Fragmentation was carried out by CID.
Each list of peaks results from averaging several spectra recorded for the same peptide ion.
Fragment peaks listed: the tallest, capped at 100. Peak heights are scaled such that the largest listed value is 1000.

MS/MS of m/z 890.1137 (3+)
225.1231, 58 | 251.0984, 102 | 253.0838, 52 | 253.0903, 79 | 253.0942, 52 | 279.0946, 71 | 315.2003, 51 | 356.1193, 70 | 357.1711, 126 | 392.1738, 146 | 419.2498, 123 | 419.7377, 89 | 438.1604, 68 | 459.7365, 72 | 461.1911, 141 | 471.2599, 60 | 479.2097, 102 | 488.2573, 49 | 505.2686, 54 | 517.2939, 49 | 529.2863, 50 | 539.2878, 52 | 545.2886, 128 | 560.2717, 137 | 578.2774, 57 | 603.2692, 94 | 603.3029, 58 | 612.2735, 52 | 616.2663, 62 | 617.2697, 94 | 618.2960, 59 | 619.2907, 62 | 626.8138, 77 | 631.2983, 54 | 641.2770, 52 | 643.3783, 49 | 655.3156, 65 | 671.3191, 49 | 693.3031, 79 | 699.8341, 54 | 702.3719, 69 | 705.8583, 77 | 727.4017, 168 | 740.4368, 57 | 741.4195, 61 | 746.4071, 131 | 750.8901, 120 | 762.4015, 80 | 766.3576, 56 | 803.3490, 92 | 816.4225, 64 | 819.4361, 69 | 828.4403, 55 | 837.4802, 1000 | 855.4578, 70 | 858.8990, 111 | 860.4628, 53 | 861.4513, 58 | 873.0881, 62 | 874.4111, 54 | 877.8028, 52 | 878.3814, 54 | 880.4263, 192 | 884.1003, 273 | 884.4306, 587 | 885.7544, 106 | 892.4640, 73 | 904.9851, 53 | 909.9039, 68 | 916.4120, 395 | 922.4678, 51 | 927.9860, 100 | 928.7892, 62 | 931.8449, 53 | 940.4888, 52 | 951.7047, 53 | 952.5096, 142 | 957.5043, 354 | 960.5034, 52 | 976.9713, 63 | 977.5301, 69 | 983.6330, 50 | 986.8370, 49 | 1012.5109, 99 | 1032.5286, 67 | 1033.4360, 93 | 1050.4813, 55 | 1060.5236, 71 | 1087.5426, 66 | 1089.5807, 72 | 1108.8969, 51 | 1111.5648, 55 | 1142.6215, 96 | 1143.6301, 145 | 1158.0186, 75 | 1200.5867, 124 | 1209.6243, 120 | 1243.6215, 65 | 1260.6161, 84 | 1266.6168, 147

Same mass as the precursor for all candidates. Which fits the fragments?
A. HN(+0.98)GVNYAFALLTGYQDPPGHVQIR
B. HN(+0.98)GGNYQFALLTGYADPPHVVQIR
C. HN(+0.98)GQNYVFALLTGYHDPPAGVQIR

Option C, HN(+0.98)GQNYVFALLTGYHDPPAGVQIR. The b and y ions that match come to 2 for A, 1 for B and 17 for C.

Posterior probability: 98%
Peak identities:
| m/z | ion |
|---|---|
| 837.4802 | y8 |
| 884.4306 | precursor-NH3+++ |
| 916.4120 | b16++ |
| 884.1003 | precursor-H2O+++ |
| 952.5096 | y9 |
| 545.2886 | y10++ |
| 419.2498 | y8++ |
| 858.8990 | b15++ |
| 927.9860 | y17++ |
| 762.4015 | y14++ |
| 705.8583 | y13++ |
| 626.8138 | y11++ |
| 1089.5807 | y10 |
| 977.5301 | y18++ |
| 438.1604 | b4 |
| 655.3156 | y12++ |
| 618.2960 | y11-NH3++ |
| 740.4368 | y7 |
| 699.8341 | b13-H2O++ |
| 253.0942 | b2 |
| 643.3783 | y6 |
| 671.3191 | b12-H2O++ |